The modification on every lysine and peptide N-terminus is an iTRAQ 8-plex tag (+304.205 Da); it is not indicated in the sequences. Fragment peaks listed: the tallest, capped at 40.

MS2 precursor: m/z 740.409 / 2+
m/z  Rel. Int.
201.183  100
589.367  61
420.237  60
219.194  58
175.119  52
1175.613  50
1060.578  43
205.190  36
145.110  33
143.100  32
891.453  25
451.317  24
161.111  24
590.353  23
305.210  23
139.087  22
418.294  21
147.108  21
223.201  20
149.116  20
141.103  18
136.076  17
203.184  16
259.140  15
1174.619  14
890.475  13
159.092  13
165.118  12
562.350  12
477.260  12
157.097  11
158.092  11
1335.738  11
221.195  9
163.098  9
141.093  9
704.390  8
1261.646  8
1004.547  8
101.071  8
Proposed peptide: DGLWDLSITR
Posterior probability: 99%
Mods: only the fixed ones
Chemical formula: C59[13C]7H106N17[15N]O20
Backbone bonds with an ion: 7 of 9
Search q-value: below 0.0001
Protein match: WD repeat-containing protein 37 (A0A3Q1G453)
Location: 157-166
Organism: Acanthochromis polyacanthus
Observed mass: 1478.803 Da
Stretches of unproven order: S7-T9
Marked peaks: 175.119 is y1, 589.367 is y5, 704.390 is y6, 890.475 is y7, 1060.578 is y9, 420.237 is b1, 477.260 is b2, 590.353 is b3, 891.453 is b5, 1004.547 is b6, 158.092 is y1-NH3, 259.140 is y2-NH3, 562.350 is a3, 159.092 is immonium W, 305.210 is tag ion

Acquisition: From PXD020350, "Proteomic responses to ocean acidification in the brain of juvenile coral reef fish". The biological material was derived from Acanthochromis polyacanthus. Experimental condition: material: whole brain; time: juvenile, 5 weeks old; extract: protein, tryptic peptides, SCX fractionated; mixed channels: control and elevated CO2 (short-term, long-term, inter-generational) for sensitive and tolerant parental phenotypes. The proteins had been digested by trypsin. Instrument for these spectra: Q Exactive HF.